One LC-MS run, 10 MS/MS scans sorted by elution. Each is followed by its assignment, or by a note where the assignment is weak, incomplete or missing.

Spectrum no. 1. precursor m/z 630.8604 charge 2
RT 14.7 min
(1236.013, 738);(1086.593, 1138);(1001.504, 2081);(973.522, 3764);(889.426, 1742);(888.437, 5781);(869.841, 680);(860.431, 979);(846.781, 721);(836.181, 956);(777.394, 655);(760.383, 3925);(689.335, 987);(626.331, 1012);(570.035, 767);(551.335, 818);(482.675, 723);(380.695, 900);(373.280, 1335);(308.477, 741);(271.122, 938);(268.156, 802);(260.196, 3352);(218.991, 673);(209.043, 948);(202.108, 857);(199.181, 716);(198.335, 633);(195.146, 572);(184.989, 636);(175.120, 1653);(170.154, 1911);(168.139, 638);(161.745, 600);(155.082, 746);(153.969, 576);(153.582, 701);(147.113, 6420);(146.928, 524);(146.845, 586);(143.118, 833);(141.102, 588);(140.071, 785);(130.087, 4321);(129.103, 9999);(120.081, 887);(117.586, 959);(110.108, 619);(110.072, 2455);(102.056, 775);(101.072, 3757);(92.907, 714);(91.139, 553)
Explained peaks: 147.113 -> y1 +K, 260.196 -> y2 +L, 373.280 -> y3 +L, 689.335 -> b6, 760.383 -> b7 +A, 380.695 -> b7²⁺, 888.437 -> b8 +Q, 1001.504 -> b9 +L, 129.103 -> y1-H2O, 130.087 -> y1-NH3, 271.122 -> b2-NH3, 973.522 -> a9, 101.072 -> Imm-Q
Best hit: MRVSNTAQLLK
Chance of being right: 0.85
Not ruled out: something else (prob. 0.15)
Modified residues: none
Molecular formula: C53H97N17O16S
Precursor error: +3.4 ppm
Matched intensity: 58%

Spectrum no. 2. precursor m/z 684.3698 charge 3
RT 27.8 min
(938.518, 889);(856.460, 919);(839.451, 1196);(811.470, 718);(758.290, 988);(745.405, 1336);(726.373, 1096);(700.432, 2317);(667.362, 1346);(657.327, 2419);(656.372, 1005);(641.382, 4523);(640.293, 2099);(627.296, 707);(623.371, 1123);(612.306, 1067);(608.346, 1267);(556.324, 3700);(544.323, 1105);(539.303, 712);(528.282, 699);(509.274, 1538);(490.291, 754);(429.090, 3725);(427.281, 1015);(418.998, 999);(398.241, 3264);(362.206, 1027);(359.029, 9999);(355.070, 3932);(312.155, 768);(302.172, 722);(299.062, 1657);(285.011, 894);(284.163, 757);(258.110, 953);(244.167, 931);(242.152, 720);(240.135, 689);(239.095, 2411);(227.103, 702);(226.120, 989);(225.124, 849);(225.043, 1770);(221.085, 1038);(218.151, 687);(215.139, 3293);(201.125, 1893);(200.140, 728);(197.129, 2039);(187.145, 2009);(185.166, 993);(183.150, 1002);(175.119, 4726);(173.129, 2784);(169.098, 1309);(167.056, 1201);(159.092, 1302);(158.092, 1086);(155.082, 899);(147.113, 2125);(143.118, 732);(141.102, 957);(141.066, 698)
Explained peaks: none made
Best hit: no confident match

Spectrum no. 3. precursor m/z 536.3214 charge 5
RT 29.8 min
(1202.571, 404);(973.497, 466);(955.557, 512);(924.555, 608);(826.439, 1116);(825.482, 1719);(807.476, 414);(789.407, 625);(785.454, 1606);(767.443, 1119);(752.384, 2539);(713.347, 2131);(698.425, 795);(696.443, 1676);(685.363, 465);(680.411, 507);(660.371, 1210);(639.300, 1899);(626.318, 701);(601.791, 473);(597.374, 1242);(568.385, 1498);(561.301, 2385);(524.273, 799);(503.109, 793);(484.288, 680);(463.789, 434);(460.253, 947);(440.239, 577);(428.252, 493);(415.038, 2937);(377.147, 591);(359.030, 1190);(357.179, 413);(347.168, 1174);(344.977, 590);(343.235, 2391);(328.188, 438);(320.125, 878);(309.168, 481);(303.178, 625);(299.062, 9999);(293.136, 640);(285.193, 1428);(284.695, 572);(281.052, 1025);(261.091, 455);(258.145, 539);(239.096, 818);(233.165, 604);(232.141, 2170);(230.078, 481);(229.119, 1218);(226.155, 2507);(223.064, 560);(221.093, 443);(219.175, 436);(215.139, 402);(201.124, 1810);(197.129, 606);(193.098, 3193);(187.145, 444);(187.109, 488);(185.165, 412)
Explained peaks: none made
Best hit: not identified
Part of the spectrum fits: GYSVNDFLSWHQR/3 at m/z 536.92, with 221.093 -> b2, 303.178 -> y2, 440.239 -> y3, 626.318 -> y4, 713.347 -> y5, 973.497 -> y7, 1202.571 -> y9

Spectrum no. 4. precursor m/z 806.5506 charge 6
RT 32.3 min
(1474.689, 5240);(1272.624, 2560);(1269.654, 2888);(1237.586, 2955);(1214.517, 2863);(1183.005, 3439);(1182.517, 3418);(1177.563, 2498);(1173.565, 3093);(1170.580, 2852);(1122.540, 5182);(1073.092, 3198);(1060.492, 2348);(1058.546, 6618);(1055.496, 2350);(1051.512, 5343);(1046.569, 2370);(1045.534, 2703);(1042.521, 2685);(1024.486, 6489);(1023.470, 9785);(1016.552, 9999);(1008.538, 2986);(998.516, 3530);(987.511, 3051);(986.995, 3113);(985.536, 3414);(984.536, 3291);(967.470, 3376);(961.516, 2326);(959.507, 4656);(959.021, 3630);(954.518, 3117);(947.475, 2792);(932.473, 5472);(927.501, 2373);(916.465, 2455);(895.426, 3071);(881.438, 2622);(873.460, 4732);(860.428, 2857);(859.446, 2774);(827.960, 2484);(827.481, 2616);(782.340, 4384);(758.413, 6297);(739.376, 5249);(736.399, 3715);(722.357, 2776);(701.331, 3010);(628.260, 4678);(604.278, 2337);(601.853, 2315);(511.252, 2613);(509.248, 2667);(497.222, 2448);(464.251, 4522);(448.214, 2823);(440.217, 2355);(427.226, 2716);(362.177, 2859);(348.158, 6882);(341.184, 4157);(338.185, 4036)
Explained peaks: none made
Best hit: no reliable match

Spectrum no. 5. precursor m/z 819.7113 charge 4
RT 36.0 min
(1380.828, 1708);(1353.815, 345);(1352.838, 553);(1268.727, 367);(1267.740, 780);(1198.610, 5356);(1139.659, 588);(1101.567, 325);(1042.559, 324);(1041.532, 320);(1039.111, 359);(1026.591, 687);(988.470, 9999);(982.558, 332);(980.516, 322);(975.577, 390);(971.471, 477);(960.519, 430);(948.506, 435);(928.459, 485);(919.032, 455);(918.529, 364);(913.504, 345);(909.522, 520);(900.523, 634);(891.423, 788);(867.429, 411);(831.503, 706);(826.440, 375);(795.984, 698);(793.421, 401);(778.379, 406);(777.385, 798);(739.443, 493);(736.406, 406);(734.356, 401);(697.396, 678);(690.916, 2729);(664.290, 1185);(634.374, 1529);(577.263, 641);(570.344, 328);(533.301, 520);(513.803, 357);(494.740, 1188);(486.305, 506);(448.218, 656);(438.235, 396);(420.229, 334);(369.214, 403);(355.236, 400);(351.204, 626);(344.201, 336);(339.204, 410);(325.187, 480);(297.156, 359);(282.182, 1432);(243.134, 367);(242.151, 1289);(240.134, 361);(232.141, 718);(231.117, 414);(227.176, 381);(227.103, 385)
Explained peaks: none made
Best hit: no peptide assigned

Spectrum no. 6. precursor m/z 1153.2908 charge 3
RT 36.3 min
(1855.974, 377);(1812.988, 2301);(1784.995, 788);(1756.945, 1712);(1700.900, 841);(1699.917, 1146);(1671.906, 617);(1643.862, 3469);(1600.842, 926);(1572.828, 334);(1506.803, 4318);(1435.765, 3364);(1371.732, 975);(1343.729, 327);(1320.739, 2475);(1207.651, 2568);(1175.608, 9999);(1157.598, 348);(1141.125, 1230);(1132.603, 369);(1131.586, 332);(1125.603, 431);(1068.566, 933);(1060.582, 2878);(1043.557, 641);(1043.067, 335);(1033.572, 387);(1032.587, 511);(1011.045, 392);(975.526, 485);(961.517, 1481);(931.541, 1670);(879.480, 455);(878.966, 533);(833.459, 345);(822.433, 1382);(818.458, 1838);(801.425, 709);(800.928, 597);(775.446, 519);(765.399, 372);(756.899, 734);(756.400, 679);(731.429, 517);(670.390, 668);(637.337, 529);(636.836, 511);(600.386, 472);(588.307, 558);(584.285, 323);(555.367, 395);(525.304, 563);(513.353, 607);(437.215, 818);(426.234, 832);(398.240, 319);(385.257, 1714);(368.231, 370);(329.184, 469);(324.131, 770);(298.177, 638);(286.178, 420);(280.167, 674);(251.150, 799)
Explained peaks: none made
Best hit: none found

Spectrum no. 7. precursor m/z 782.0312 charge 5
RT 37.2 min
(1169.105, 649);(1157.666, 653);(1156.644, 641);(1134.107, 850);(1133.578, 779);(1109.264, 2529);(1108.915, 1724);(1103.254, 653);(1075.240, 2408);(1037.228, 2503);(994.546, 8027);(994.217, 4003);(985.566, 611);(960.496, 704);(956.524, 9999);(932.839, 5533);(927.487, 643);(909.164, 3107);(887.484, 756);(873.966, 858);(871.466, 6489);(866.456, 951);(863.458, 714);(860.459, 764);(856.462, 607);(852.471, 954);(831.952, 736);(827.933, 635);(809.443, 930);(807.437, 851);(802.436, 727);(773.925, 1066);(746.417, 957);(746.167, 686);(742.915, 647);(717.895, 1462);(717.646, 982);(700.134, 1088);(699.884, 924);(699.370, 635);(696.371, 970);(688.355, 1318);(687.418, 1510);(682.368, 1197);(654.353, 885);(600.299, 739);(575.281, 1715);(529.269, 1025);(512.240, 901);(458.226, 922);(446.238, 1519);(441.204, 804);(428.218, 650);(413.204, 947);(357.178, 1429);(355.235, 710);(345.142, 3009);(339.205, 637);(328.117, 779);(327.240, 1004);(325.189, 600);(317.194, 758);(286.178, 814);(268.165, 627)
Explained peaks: none made
Best hit: unassigned

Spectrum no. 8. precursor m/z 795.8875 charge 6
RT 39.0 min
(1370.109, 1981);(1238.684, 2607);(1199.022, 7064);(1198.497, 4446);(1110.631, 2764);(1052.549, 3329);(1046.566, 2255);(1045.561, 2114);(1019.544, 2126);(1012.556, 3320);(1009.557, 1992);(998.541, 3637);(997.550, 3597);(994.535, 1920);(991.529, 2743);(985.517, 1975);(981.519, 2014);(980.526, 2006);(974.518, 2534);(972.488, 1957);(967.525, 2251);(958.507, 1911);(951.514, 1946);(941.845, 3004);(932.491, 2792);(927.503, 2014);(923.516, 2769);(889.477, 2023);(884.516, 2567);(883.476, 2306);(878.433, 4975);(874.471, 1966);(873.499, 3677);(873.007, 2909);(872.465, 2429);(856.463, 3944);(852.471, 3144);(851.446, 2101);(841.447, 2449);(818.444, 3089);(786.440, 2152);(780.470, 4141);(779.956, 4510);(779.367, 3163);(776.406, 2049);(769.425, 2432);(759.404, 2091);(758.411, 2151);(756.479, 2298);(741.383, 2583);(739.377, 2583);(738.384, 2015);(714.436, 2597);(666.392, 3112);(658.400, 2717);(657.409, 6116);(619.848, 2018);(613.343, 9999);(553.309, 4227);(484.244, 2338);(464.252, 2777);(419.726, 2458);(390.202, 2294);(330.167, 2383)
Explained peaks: none made
Best hit: no peptide assigned

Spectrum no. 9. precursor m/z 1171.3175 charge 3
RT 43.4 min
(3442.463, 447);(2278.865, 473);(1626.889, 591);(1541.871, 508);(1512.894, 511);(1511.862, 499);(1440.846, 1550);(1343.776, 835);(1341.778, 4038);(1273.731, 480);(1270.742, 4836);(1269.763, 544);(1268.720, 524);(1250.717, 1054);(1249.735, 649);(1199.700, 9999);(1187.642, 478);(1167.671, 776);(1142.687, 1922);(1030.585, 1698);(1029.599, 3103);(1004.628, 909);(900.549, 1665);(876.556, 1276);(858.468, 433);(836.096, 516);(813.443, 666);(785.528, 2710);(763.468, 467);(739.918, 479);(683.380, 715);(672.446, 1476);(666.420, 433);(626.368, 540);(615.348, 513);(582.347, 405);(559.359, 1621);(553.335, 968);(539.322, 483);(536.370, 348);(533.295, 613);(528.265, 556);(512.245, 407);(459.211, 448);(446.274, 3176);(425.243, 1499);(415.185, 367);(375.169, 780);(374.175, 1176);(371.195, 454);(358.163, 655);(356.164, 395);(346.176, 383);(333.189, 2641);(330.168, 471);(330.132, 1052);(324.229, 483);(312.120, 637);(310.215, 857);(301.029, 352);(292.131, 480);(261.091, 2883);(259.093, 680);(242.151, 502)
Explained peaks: none made
Best hit: none found

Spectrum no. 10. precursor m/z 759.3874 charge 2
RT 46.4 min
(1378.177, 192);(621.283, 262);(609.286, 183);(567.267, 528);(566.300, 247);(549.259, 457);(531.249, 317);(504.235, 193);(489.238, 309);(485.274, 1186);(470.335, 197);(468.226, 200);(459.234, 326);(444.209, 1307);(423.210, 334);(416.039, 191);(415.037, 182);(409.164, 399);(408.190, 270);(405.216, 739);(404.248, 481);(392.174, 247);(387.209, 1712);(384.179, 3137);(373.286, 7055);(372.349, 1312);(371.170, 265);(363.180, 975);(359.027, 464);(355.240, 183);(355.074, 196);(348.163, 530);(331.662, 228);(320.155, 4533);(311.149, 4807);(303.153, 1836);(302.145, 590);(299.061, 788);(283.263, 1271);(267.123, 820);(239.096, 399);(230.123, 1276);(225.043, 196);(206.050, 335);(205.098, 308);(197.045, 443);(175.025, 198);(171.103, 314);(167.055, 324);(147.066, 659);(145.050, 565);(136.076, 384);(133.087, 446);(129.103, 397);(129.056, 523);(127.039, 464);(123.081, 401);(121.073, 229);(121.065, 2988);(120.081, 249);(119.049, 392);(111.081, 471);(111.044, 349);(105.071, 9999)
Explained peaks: none made
Best hit: no reliable match

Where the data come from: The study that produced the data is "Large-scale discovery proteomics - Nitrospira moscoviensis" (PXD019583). The sample was taken from Nitrospira moscoviensis. Recorded for this sample: strain: M-1; genome: NZ_CP011801.1; material: cells; medium: NOB mineral salts medium with nitrite; setting: membrane bioreactor, steady state; extract: membrane protein fraction (DDM solubilised). For digestion, trypsin was used. The measurements were made on Q Exactive.